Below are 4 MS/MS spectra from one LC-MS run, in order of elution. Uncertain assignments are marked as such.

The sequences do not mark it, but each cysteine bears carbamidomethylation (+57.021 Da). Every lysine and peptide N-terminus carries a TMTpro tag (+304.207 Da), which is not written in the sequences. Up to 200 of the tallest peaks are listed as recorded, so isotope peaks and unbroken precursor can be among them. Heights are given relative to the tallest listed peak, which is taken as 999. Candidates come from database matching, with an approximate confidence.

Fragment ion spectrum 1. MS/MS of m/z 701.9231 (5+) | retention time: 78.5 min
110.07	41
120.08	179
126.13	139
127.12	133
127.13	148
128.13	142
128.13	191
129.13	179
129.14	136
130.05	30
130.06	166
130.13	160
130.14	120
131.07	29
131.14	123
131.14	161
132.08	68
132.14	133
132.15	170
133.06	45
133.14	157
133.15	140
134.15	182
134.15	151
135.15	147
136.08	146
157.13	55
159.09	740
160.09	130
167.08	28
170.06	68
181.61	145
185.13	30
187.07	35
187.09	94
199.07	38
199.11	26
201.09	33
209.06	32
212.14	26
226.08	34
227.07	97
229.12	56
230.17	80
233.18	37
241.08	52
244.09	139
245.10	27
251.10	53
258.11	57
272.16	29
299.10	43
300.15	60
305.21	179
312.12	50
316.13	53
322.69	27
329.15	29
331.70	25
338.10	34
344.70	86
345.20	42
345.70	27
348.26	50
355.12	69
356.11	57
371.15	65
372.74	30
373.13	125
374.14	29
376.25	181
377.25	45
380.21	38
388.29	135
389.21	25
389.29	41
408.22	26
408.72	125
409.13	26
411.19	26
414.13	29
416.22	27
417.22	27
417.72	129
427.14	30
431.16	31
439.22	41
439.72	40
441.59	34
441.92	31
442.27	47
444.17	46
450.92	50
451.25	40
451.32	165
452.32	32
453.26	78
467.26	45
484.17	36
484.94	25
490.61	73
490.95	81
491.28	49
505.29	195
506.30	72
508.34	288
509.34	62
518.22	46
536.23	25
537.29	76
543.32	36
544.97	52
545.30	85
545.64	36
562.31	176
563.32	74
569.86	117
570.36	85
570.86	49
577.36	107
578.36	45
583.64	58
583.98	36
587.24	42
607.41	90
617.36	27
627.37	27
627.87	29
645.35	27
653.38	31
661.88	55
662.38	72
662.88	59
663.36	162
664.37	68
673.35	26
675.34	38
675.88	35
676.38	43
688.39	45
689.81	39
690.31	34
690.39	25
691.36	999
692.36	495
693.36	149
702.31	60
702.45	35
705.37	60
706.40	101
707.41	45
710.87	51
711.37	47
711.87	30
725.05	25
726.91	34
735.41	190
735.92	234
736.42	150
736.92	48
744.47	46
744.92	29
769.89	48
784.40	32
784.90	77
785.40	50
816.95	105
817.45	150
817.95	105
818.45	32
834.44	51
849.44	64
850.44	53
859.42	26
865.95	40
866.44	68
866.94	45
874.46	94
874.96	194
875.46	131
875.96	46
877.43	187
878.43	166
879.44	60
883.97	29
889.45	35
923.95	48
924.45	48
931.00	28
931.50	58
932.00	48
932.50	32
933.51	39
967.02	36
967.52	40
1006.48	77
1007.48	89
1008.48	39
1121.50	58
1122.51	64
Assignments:
  451.32 y1 +K
  508.34 y2 +G
  675.34 y3 +S(ph)
  376.25 b1 +A
  505.29 b2 +E
  562.31 b3 +G
  691.36 b4 +E
  877.43 b5 +W
  1006.48 b6 +E
  1121.50 b7 +D
  577.36 y3-98
  706.40 y4-98
  569.86 y5-98^2+
  627.37 y6-98^2+
  710.87 y7-98^2+
  784.40 y8-98^2+
  673.35 b4-18
  859.42 b5-18
  348.26 a1
  663.36 a4
  849.44 a5
  157.13 internal AL-28
  185.13 internal AL
  187.07 internal EG
  201.09 internal EA
  229.12 internal LD
  244.09 internal DQ
  258.11 internal QE
  300.15 internal ALD
  316.13 internal EW
  329.15 internal QEA
  355.12 internal EDQ-18
  373.13 internal EDQ
  431.16 internal WED
  444.17 internal DQEA
  120.08 imm F
  136.08 imm Y
  159.09 imm W
  305.21 tag ion
  126.13 tag reporter
  127.12 tag reporter
  127.13 tag reporter
  128.13 tag reporter
  128.13 tag reporter
  129.13 tag reporter
  129.14 tag reporter
  130.13 tag reporter
  130.14 tag reporter
  131.14 tag reporter
  131.14 tag reporter
  132.14 tag reporter
  132.15 tag reporter
  133.14 tag reporter
  133.15 tag reporter
  134.15 tag reporter
  134.15 tag reporter
  135.15 tag reporter
  160.09 imm W iso1
  245.10 internal DQ iso1
  374.14 internal EDQ iso1
  377.25 b1 iso1
  452.32 y1 iso1
  506.30 b2 iso1
  509.34 y2 iso1
  563.32 b3 iso1
  570.36 y5-98^2+ iso1
  570.86 y5-98^2+ iso2
  578.36 y3-98 iso1
  627.87 y6-98^2+ iso1
  664.37 a4 iso1
  692.36 b4 iso1
  693.36 b4 iso2
  707.41 y4-98 iso1
  711.37 y7-98^2+ iso1
  711.87 y7-98^2+ iso2
  850.44 a5 iso1
  878.43 b5 iso1
  879.44 b5 iso2
  1007.48 b6 iso1
  1008.48 b6 iso2
  1122.51 b7 iso1
Rank 1: AEGEWEDQEALDYFS(ph)DKES(ph)GK, near certain
Precursor error: -1.2 ppm

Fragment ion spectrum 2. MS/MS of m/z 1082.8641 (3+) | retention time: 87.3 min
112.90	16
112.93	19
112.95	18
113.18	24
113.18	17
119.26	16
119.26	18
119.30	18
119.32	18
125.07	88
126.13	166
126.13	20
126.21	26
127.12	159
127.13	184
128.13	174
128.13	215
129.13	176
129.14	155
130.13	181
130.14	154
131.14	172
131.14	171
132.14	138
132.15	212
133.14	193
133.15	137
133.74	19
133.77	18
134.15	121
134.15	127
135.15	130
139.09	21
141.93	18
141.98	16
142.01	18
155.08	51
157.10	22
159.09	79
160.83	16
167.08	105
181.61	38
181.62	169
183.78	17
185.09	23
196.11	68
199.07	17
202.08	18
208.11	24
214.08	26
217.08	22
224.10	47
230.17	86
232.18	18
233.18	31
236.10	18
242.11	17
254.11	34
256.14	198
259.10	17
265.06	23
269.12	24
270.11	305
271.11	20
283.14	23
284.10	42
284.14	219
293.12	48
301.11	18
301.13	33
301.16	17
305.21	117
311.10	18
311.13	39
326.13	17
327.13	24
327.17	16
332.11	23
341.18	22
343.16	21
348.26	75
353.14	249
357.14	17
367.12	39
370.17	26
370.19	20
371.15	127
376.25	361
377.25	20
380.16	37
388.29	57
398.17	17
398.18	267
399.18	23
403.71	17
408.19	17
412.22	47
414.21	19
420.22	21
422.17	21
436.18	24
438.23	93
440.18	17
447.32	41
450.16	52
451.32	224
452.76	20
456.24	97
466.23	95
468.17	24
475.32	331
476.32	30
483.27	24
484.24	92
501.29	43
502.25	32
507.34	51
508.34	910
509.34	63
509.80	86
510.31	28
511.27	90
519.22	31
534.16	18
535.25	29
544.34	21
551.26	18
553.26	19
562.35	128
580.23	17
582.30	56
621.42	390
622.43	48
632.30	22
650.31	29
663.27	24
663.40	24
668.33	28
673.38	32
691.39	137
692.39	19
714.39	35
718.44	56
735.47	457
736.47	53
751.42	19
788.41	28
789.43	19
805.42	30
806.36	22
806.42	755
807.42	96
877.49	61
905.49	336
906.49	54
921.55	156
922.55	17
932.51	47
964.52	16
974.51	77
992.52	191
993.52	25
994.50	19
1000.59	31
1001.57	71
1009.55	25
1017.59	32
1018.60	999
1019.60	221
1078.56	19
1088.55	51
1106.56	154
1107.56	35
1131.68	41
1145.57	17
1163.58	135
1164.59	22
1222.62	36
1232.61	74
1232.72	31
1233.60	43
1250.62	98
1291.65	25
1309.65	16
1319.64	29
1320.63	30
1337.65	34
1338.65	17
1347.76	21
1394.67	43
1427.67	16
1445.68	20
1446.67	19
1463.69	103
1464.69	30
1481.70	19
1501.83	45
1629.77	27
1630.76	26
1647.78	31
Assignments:
  451.32 y1 +K
  508.34 y2 +G
  621.42 y3 +L
  735.47 y4 +N
  921.55 y5 +W
  1018.60 y6 +P
  509.80 y6^2+
  1131.68 y7 +L
  1232.72 y8 +T
  1347.76 y9 +D
  1501.83 y11 +PG
  751.42 y11^2+
  376.25 b1 +A
  475.32 b2 +V
  562.35 b3 +S
  691.39 b4 +E
  806.42 b5 +D
  905.49 b6 +V
  992.52 b7 +S
  1106.56 b8 +N
  1163.58 b9 +G
  1250.62 b10 +S
  1337.65 b11 +S
  1394.67 b12 +G
  718.44 y4-17
  452.76 y5-17^2+
  1001.57 y6-17
  501.29 y6-17^2+
  544.34 b3-18
  673.38 b4-18
  788.41 b5-18
  974.51 b7-18
  1088.55 b8-18
  1145.57 b9-18
  1232.61 b10-18
  1319.64 b11-18
  1320.63 b11-17
  1463.69 b13-98
  1647.78 b15-98
  348.26 a1
  447.32 a2
  663.40 a4
  877.49 a6
  964.52 a7
  1078.56 a8
  1222.62 a10
  1309.65 a11
  155.08 internal PG
  157.10 internal PS-28
  167.08 internal PS-18
  185.09 internal PS
  199.07 internal SE-18
  202.08 internal SN
  217.08 internal SE
  224.10 internal SPG-18
  242.11 internal SPG
  256.14 internal PW-28
  259.10 internal SNG
  265.06 internal S(ph)P
  270.11 internal PGD
  284.14 internal PW
  301.13 internal WN
  332.11 internal SED
  357.14 internal SPGD
  371.15 internal PGDT
  398.18 internal PWN
  414.21 internal WNL
  484.24 internal PGDTL
  511.27 internal LPWN
  159.09 imm W
  305.21 tag ion
  126.13 tag reporter
  126.13 tag reporter
  127.12 tag reporter
  127.13 tag reporter
  128.13 tag reporter
  128.13 tag reporter
  129.13 tag reporter
  129.14 tag reporter
  130.13 tag reporter
  130.14 tag reporter
  131.14 tag reporter
  131.14 tag reporter
  132.14 tag reporter
  132.15 tag reporter
  133.14 tag reporter
  133.15 tag reporter
  134.15 tag reporter
  134.15 tag reporter
  135.15 tag reporter
  271.11 internal PGD iso1
  377.25 b1 iso1
  399.18 internal PWN iso1
  476.32 b2 iso1
  509.34 y2 iso1
  510.31 y6^2+ iso1
  622.43 y3 iso1
  692.39 b4 iso1
  736.47 y4 iso1
  807.42 b5 iso1
  906.49 b6 iso1
  922.55 y5 iso1
  993.52 b7 iso1
  1019.60 y6 iso1
  1107.56 b8 iso1
  1164.59 b9 iso1
  1338.65 b11 iso1
  1464.69 b13-98 iso1
Rank 1: AVSEDVSNGSSGS(ph)PSPGDTLPWNLGK, likely or AVSEDVSNGSSGSPS(ph)PGDTLPWNLGK, long shot
Localization is not certain.

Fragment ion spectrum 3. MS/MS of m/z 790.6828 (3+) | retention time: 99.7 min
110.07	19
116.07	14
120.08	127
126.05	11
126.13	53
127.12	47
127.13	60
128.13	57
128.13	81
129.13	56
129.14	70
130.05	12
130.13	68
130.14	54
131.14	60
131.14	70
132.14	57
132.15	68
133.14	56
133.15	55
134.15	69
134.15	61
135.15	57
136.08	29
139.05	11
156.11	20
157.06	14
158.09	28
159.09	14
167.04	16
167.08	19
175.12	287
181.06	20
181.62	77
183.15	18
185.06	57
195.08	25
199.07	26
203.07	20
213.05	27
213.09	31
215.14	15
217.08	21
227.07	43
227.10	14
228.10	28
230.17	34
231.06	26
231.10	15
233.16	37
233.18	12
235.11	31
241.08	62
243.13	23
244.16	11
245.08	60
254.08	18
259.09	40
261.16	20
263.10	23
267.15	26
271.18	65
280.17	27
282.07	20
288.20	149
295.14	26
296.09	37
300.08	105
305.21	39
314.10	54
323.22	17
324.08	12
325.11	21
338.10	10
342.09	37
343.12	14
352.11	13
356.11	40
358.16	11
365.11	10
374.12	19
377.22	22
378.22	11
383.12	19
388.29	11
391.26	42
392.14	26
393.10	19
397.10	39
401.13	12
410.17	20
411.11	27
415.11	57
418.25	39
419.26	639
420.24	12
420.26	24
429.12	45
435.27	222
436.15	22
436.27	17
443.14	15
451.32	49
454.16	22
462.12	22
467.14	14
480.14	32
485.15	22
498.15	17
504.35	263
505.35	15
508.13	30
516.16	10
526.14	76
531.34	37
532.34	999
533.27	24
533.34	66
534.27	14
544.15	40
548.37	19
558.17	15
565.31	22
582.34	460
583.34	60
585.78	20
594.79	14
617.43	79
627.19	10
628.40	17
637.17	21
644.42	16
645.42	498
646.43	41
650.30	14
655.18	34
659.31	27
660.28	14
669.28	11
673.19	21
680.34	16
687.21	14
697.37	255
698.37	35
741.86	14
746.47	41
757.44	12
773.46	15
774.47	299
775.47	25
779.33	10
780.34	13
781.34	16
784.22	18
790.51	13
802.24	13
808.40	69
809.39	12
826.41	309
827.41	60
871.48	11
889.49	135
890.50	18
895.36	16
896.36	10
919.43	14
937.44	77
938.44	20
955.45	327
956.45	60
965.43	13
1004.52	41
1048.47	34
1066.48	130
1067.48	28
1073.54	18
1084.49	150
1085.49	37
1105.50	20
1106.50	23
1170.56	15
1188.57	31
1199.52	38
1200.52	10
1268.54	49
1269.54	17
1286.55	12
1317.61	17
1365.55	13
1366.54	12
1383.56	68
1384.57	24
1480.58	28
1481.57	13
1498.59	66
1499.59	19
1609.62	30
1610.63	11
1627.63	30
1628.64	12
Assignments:
  175.12 y1 +R
  288.20 y2 +L
  435.27 y3 +F
  582.34 y4 +F
  697.37 y5 +D
  826.41 y6 +E
  955.45 y7 +E
  1084.49 y8 +E
  1199.52 y9 +D
  419.26 b1 +N
  532.34 b2 +L
  645.42 b3 +L
  774.47 b4 +E
  889.49 b5 +D
  1004.52 b6 +D
  1286.55 b8 +S(ph)D
  158.09 y1-17
  271.18 y2-17
  418.25 y3-17
  565.31 y4-17
  680.34 y5-17
  808.40 y6-18
  937.44 y7-18
  1066.48 y8-18
  1383.56 y11-98
  1498.59 y12-98
  1627.63 y13-98
  628.40 b3-17
  757.44 b4-17
  871.48 b5-18
  1073.54 b7-98
  1188.57 b8-98
  1268.54 b8-18
  1317.61 b9-98
  391.26 a1
  504.35 a2
  617.43 a3
  746.47 a4
  203.07 internal DD-28
  215.14 internal LE-28
  217.08 internal ED-28
  227.07 internal ED-18
  231.06 internal DD
  231.10 internal EE-28
  233.16 internal FL-28
  235.11 internal DF-28
  241.08 internal EE-18
  243.13 internal LE
  245.08 internal ED
  259.09 internal EE
  261.16 internal FL
  263.10 internal DF
  267.15 internal FF-28
  295.14 internal FF
  356.11 internal DEE-18
  358.16 internal LED
  374.12 internal DEE
  392.14 internal EDF
  410.17 internal DFF
  120.08 imm F
  305.21 tag ion
  126.13 tag reporter
  127.12 tag reporter
  127.13 tag reporter
  128.13 tag reporter
  128.13 tag reporter
  129.13 tag reporter
  129.14 tag reporter
  130.13 tag reporter
  130.14 tag reporter
  131.14 tag reporter
  131.14 tag reporter
  132.14 tag reporter
  132.15 tag reporter
  133.14 tag reporter
  133.15 tag reporter
  134.15 tag reporter
  134.15 tag reporter
  135.15 tag reporter
  420.26 b1 iso1
  436.27 y3 iso1
  505.35 a2 iso1
  533.34 b2 iso1
  583.34 y4 iso1
  646.43 b3 iso1
  698.37 y5 iso1
  775.47 b4 iso1
  809.39 y6-18 iso1
  827.41 y6 iso1
  890.50 b5 iso1
  938.44 y7-18 iso1
  956.45 y7 iso1
  1067.48 y8-18 iso1
  1085.49 y8 iso1
  1200.52 y9 iso1
  1269.54 b8-18 iso1
  1384.57 y11-98 iso1
  1499.59 y12-98 iso1
  1628.64 y13-98 iso1
Rank 1: NLLEDDS(ph)DEEEDFFLR, near certain
Precursor error: -0.3 ppm

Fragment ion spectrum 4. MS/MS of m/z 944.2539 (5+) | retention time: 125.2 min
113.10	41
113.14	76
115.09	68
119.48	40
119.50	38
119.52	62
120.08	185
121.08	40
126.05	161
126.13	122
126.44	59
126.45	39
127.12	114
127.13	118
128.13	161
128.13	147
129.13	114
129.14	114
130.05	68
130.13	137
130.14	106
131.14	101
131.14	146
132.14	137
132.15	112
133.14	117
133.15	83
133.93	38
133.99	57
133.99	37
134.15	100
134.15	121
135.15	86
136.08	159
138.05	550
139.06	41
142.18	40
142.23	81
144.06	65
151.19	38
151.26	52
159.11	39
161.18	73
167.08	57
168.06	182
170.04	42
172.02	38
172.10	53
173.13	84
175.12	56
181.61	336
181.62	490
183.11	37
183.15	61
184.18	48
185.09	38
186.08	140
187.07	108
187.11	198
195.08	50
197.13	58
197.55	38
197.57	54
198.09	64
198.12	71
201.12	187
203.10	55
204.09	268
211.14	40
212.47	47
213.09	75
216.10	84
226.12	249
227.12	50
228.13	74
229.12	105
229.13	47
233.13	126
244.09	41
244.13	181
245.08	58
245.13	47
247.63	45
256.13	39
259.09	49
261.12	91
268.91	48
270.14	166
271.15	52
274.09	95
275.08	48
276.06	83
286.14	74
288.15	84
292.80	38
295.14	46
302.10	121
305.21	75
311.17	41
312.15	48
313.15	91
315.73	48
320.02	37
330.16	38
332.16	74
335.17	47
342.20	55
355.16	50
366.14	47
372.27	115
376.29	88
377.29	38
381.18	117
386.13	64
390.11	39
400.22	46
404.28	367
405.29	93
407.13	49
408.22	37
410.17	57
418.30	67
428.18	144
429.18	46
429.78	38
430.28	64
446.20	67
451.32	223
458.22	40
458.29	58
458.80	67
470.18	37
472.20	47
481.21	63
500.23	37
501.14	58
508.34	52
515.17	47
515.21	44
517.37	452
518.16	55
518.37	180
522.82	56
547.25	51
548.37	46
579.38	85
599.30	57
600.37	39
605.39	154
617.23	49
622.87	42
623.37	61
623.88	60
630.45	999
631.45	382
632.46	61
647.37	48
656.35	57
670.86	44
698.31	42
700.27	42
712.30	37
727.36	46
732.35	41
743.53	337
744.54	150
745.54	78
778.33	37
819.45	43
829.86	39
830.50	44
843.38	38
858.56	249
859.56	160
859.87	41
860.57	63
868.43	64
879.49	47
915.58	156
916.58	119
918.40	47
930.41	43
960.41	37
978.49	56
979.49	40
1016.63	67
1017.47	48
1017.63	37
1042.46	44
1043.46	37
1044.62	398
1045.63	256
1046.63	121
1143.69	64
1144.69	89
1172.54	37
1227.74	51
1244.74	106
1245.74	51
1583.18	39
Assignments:
  386.13 y3 +TS(ph)V
  515.17 y4 +E
  404.28 b1 +V
  517.37 b2 +L
  630.45 b3 +L
  743.53 b4 +L
  858.56 b5 +D
  915.58 b6 +G
  1044.62 b7 +E
  1143.69 b8 +V
  1244.74 b9 +T
  187.11 y2-98
  288.15 y3-98
  376.29 a1
  1016.63 a7
  286.14 internal LDG
  295.14 internal PQS-18
  302.10 internal DGE
  312.15 internal EVT-18
  313.15 internal PQS
  330.16 internal EVT
  332.16 internal PYA
  342.20 internal LLD
  390.11 internal DCN
  428.18 internal PQSD
  446.20 internal PYAN
  458.22 internal QSLE
  515.21 internal PQSDS
  518.16 internal DCNQ
  547.25 internal PYANT
  136.08 imm Y
  305.21 tag ion
  126.13 tag reporter
  127.12 tag reporter
  127.13 tag reporter
  128.13 tag reporter
  128.13 tag reporter
  129.13 tag reporter
  129.14 tag reporter
  130.13 tag reporter
  130.14 tag reporter
  131.14 tag reporter
  131.14 tag reporter
  132.14 tag reporter
  132.15 tag reporter
  133.14 tag reporter
  133.15 tag reporter
  134.15 tag reporter
  134.15 tag reporter
  135.15 tag reporter
  377.29 a1 iso1
  405.29 b1 iso1
  429.18 internal PQSD iso1
  518.37 b2 iso1
  631.45 b3 iso1
  632.46 b3 iso2
  744.54 b4 iso1
  745.54 b4 iso2
  859.56 b5 iso1
  860.57 b5 iso2
  916.58 b6 iso1
  1017.63 a7 iso1
  1045.63 b7 iso1
  1046.63 b7 iso2
  1144.69 b8 iso1
  1245.74 b9 iso1
Rank 1: VLLLDGEVTPYANTNNNAVDCNQVQLPQSDSSLQSLETS(ph)V, likely or VLLLDGEVTPYANTNNNAVDCNQVQLPQSDSSLQSLET(ph)SV, long shot
Localization is not certain.

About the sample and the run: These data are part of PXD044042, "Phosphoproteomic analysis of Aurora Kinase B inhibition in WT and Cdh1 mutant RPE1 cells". The sample material stems from Homo sapiens. Experimental condition: strain: RPE1; material: cells; tmt mix: wild type and Cdh1 mutant, barasertib and untreated. The sample was digested using trypsin. Fragmentation: HCD; instrument: Orbitrap Eclipse.